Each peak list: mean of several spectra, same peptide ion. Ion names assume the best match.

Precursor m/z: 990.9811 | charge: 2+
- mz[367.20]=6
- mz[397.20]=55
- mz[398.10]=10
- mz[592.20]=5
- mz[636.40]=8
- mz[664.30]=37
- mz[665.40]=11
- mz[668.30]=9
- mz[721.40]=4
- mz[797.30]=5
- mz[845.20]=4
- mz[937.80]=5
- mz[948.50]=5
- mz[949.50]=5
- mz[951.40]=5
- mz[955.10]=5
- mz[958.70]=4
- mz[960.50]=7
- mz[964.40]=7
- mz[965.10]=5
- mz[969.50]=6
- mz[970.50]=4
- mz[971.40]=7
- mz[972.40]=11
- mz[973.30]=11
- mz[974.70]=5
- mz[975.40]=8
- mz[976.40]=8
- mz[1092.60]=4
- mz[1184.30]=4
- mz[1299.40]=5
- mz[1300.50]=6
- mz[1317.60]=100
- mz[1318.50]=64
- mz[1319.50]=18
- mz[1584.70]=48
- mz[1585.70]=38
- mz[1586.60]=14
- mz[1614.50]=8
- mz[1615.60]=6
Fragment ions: 367.20 -> y3 +YGK, 668.30 -> y6 +GED, 797.30 -> y7 +E, 1092.60 -> y10 +VPV, 1317.60 -> y12 +PQ, 1584.70 -> y15 +PAV, 397.20 -> b4, 664.30 -> b7 +PAV, 975.40 -> y9-H2O, 976.40 -> y9-NH3, 1300.50 -> y12-NH3, 971.40 -> b10-NH3, 636.40 -> a7, 960.50 -> a10, 398.10 -> b4 isotope, 665.40 -> b7 isotope, 1318.50 -> y12 isotope, 1585.70 -> y15 isotope
Sequences that fit:
1) PPSDPAVPQVPVEGEDYGK (confidence 90%)
Formula: C88H133N21O31; Calculated mass: 1979.9476 Da; Matched intensity: 75%; Cleavages seen: 6 of 18; Order not shown by the fragments: P1-D4, P5-V7, P8-Q9, V10-V12, G14-D16, Y17-K19

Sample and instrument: Organism: Rattus norvegicus. Fragmented using CID. Low-resolution MS/MS; allow 0.5 m/z on fragment masses.